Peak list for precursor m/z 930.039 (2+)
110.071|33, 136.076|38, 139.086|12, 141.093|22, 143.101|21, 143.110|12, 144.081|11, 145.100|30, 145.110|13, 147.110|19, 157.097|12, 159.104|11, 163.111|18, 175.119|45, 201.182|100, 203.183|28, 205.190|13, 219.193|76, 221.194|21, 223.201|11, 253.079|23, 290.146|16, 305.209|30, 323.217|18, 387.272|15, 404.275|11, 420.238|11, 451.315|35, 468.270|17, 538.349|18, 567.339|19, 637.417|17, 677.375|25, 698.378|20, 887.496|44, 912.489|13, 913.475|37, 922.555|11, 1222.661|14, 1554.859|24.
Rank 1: K[iTRAQ8plex]EDIFGIDVSK[iTRAQ8plex]
Conf.: about even
Not ruled out: [iTRAQ8plex]-KEDIFGIDVSK[iTRAQ8plex], about even
Source protein: Uncharacterized protein (C7M84_015402, A0A3R7MP64)
Interpreted peaks, taking the likeliest candidate: 451.32 (y1), 677.38 (b3), 538.35 (y2), 637.42 (y3), 1222.66 (b8), 922.56 (y6)

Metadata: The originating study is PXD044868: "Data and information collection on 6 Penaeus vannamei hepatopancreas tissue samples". This one is from Penaeus vannamei. Digestion enzyme: trypsin. Analysis was carried out on Q Exactive HF.